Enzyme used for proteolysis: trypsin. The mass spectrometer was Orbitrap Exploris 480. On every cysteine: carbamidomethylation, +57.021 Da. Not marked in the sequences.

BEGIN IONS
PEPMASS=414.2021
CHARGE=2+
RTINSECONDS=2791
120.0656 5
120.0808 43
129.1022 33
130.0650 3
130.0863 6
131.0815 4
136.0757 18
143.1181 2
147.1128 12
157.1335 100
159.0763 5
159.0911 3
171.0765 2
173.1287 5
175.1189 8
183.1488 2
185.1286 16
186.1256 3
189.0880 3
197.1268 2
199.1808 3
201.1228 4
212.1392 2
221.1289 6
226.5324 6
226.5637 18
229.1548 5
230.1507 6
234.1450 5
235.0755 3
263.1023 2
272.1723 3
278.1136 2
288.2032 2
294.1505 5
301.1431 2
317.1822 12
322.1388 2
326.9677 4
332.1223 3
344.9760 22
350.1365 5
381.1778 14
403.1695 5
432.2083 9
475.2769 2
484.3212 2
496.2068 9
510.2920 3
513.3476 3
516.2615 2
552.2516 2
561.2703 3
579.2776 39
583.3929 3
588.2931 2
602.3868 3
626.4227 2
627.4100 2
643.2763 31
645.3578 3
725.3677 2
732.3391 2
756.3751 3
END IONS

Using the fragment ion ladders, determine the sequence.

The 2+ precursor ion, m/z 414.2021, has neutral mass 826.390 Da.

y series from the C-terminal end, starting value H2O + H+ (19.018):
y1 147.1128: +128.0950 = K
y2 294.1505: +147.0377 = M(+15.99)
y3 381.1778: +87.0273 = S
y4 496.2068: +115.0290 = D
y5 643.2763: +147.0695 = F
Between the last y ion and the whole peptide (MH+): 184.12 = perhaps A + L/I (order unknown)

Sequence with mass gaps: [184.12 Da]FDSM(ox)K.

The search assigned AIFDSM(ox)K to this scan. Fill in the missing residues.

184.12: AI, 184.121 by calculation
Total: 826.389 Da calculated, 826.390 Da from the precursor.

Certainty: 99%
Ion assignments: a2 at 157.13, imm(F) at 120.08, y5-CH4SO at 579.28, y1-H2O at 129.10, y5 at 643.28, b2 at 185.13, y3 at 381.18, y3-CH4SO at 317.18, y1 at 147.11, y4 at 496.21, y4-CH4SO at 432.21, y1-NH3 at 130.09, y2-CH4SO at 230.15, y2 at 294.15, int. FDS at 350.14, int. SM(ox) at 235.08, int. FDS-H2O at 332.12, int. FD at 263.10, y5++ at 322.14